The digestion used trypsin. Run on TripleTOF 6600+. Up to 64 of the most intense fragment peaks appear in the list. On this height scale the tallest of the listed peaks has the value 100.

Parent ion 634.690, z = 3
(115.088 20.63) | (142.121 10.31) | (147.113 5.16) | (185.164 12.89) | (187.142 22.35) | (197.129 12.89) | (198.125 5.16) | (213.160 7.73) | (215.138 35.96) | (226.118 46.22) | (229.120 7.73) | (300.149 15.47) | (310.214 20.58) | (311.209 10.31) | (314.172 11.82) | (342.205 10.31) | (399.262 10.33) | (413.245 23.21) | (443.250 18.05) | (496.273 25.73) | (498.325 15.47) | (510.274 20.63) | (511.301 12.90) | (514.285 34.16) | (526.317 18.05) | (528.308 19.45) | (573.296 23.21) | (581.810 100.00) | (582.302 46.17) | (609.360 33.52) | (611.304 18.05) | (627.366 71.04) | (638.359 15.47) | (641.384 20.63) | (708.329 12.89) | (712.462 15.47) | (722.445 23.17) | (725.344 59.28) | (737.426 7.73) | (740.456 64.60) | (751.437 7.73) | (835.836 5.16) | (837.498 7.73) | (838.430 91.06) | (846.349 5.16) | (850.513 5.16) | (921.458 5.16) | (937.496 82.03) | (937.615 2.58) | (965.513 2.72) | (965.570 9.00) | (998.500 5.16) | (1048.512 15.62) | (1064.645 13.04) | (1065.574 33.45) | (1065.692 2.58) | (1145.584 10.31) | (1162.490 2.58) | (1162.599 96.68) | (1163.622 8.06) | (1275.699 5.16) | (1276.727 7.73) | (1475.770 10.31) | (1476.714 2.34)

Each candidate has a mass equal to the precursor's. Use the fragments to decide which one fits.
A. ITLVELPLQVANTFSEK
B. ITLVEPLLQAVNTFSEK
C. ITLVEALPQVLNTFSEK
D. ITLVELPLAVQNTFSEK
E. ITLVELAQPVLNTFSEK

The peptide is ITLVEALPQVLNTFSEK (C). b and y ions with a match: 5 for A, 5 for B, 17 for C, 5 for D and 12 for E.

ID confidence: 0.99
Interpreted peaks:
  147.113 y1
  611.304 y5
  725.344 y6
  838.430 y7
  937.496 y8
  1065.574 y9
  1162.599 y10
  581.810 y10^2
  1275.699 y11
  638.359 y11^2
  1475.770 y13
  215.138 b2
  627.366 b6
  740.456 b7
  837.498 b8
  965.570 b9
  1064.645 b10
  708.329 y6-17
  1048.512 y9-17
  1145.584 y10-17
  573.296 y10-17^2
  197.129 b2-18
  310.214 b3-18
  609.360 b6-18
  722.445 b7-18
  187.142 a2
  712.462 a7
  185.164 internal LV-28
  198.125 internal PQ-28
  213.160 internal LV
  226.118 internal PQ
  229.120 internal VE
  314.172 internal EAL
  342.205 internal LVE
  443.250 internal TLVE